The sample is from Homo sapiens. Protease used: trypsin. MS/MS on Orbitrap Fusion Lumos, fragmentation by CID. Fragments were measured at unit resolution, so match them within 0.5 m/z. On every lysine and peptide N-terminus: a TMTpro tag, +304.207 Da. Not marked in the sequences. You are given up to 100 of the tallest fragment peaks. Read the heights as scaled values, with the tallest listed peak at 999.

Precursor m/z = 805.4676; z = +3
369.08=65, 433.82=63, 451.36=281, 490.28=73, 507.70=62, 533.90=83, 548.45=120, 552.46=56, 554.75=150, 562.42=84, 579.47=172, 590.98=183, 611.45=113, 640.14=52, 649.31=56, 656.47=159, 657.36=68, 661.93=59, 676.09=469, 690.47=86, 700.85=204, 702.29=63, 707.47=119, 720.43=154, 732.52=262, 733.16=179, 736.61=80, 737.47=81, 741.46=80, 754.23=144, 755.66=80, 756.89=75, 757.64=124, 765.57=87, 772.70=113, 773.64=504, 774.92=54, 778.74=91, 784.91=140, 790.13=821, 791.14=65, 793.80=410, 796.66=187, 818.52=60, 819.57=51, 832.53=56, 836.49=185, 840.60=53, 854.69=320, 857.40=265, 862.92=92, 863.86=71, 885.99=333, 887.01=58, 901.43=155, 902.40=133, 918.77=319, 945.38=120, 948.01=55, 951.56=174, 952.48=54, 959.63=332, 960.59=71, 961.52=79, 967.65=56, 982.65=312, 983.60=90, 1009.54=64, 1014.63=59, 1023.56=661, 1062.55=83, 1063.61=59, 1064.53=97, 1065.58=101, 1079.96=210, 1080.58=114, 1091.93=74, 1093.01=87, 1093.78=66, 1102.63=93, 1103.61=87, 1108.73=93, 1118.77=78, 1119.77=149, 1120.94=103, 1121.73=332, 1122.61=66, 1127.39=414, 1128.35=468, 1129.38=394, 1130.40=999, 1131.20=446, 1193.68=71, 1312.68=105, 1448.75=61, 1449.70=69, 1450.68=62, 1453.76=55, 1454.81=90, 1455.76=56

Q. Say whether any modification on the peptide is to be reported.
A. No, none.

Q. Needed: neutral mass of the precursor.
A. The neutral mass is 2413.381 Da, from (m/z − 1.00728) × 3.

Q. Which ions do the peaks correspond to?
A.
m/z 451.36: y1 +K
m/z 579.47: y2 +Q
m/z 707.47: y3 +Q
m/z 836.49: y4 +E
m/z 951.56: y5 +D
m/z 1064.53: y6 +L
m/z 1193.68: y7 +E
m/z 737.47: b1 +K
m/z 1108.73: b4 +LEE
m/z 554.75: b4(2+)
m/z 611.45: b5(2+) +L
m/z 676.09: b6(2+) +E
m/z 732.52: b7(2+) +L
m/z 790.13: b8(2+) +D
m/z 854.69: b9(2+) +E
m/z 918.77: b10(2+) +Q
m/z 982.65: b11(2+) +Q
m/z 562.42: y2-17
m/z 690.47: y3-17
m/z 818.52: y4-18
m/z 832.53: b2-18
m/z 952.48: y5 isotope

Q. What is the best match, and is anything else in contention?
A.
1) KLEELELDEQQK, confident, 99%

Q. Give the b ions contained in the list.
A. b1, b4, b5, b6, b7, b8, b9, b10 and b11.

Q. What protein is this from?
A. Dual specificity mitogen-activated protein kinase kinase 2 (MAP2K2, P36507), residues 40 to 51.